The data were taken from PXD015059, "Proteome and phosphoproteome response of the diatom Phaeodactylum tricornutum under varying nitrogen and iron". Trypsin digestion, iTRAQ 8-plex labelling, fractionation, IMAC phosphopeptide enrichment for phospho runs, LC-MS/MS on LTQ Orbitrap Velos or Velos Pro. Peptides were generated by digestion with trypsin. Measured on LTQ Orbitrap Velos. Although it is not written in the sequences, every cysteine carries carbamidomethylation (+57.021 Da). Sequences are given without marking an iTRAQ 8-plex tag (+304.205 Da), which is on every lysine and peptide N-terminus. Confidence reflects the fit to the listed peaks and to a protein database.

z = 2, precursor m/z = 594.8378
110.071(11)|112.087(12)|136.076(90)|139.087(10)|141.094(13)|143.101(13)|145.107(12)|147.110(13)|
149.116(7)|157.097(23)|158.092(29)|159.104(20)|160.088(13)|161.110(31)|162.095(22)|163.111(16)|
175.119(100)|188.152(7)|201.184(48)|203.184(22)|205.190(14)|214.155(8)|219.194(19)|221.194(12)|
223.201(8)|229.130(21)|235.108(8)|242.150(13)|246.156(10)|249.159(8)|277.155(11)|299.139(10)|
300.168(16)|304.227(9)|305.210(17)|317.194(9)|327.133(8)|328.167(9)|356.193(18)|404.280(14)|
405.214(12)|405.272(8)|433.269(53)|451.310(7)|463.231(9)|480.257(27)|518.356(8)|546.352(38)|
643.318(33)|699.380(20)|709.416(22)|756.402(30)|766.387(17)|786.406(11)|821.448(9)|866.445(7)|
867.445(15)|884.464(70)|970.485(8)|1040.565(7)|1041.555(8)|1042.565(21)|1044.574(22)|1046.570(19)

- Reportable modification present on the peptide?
  No, none.

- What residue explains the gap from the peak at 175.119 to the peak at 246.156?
  The observed gap, 71.037, agrees with the residue mass of alanine (A), 71.037.

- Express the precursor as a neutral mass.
  M = (m/z − 1.00728) × 2 = 1187.661 Da.

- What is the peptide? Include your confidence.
  QLYYAAR
Assignment confidence: 99%

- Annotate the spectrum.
  175.119 y1+, 136.076 Y immonium, 433.269 b1+, 546.352 b2+, 643.318 y5+, 756.402 y6+, 158.092 y1-NH3+, 480.257 y4+, 709.416 b3+, 229.130 y2-NH3+, 305.210 intact tag, 300.168 y3-NH3+, 112.087 R-NH3 immonium, 277.155 internal LY, 246.156 y2+, 299.139 internal YY-CO, 463.231 y4-NH3+, 317.194 y3+, 327.133 internal YY, 518.356 a2+, 405.272 a1+, 235.108 internal YA, 249.159 internal LY-CO

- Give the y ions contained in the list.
  y1, y2, y3, y4, y5 and y6.

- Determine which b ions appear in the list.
  b1, b2 and b3.

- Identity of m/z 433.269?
  m/z 433.269 is due to b1+, that is, the first residue (Q), charge 1+.